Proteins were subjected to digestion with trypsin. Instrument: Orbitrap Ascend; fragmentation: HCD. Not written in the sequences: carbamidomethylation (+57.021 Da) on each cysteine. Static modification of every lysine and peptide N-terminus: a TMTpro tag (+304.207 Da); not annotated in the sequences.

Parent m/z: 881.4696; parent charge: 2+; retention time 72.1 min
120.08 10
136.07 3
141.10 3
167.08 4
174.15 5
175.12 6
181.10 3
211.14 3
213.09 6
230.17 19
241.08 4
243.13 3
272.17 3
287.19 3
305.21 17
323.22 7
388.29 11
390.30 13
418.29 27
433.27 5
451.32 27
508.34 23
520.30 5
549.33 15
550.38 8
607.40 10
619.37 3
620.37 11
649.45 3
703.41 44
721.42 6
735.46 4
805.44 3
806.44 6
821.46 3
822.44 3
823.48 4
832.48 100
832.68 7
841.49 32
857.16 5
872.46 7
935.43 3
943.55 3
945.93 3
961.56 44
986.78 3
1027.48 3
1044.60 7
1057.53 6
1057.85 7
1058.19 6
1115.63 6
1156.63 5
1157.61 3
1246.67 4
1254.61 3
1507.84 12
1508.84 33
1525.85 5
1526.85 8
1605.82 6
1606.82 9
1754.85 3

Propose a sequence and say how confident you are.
{"IMAT[Phospho]PEQVGK": "near certain, 99%"}

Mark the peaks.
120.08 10 ?
136.07 3 ?
141.10 3 ?
167.08 4 ?
174.15 5 ?
175.12 6 ?
181.10 3 ?
211.14 3 ?
213.09 6 ?
230.17 19 ?
241.08 4 ?
243.13 3 ?
272.17 3 ?
287.19 3 ?
305.21 17 whole tag
323.22 7 ?
388.29 11 ?
390.30 13 a_1
418.29 27 b_1
433.27 5 ?
451.32 27 y_1
508.34 23 y_2
520.30 5 ?
549.33 15 b_2
550.38 8 ?
607.40 10 y_3
619.37 3 ?
620.37 11 b_3
649.45 3 ?
703.41 44 b_4-98
721.42 6 ?
735.46 4 y_4
805.44 3 ?
806.44 6 ?
821.46 3 ?
822.44 3 ?
823.48 4 ?
832.48 100 prec-98(2+)
832.68 7 ?
841.49 32 ?
857.16 5 ?
872.46 7 prec-18(2+)
935.43 3 ?
943.55 3 y_6-18
945.93 3 ?
961.56 44 y_6
986.78 3 ?
1027.48 3 b_6
1044.60 7 y_7-98
1057.53 6 ?
1057.85 7 ?
1058.19 6 ?
1115.63 6 y_8-98
1156.63 5 b_8-98
1157.61 3 ?
1246.67 4 y_9-98
1254.61 3 b_8
1507.84 12 ?
1508.84 33 ?
1525.85 5 ?
1526.85 8 ?
1605.82 6 ?
1606.82 9 ?
1754.85 3 ?

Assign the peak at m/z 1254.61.
The peak at m/z 1254.61 is the ion b_8, which here means the first 8 residues (IMATPEQV), charge 1+.